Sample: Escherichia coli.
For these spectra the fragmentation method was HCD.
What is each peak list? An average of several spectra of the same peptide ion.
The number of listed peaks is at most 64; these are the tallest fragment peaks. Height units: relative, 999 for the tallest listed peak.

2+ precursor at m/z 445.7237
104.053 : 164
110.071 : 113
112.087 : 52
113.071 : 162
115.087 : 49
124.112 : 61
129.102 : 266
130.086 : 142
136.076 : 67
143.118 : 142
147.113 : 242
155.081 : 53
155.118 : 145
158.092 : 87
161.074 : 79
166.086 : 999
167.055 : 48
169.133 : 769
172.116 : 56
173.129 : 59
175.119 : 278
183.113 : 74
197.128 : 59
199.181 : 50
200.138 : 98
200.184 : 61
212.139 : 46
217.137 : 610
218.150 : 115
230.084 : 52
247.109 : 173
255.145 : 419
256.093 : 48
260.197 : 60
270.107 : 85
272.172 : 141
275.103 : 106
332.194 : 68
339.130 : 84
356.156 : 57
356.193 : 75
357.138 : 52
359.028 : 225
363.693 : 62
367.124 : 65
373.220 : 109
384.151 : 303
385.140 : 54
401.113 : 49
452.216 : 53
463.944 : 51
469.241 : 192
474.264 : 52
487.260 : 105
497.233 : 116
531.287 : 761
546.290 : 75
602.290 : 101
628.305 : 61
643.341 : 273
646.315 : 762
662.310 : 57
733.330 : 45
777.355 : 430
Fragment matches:
immonium M 104.053
immonium R-NH3 112.087
y1-NH3 158.092
y1 175.119
a2 217.137
y2-NH3 255.145
y2 272.172
y3-NH3 356.193
y3 373.220
y4 474.264
y5 531.287
y6-H2O 628.305
y6 646.315
y7 777.355
Peptide matches:
  IMDGTTPR, near certain
Modified residues: none; Molecular formula: C36H63N11O13S; Order not shown by the fragments: none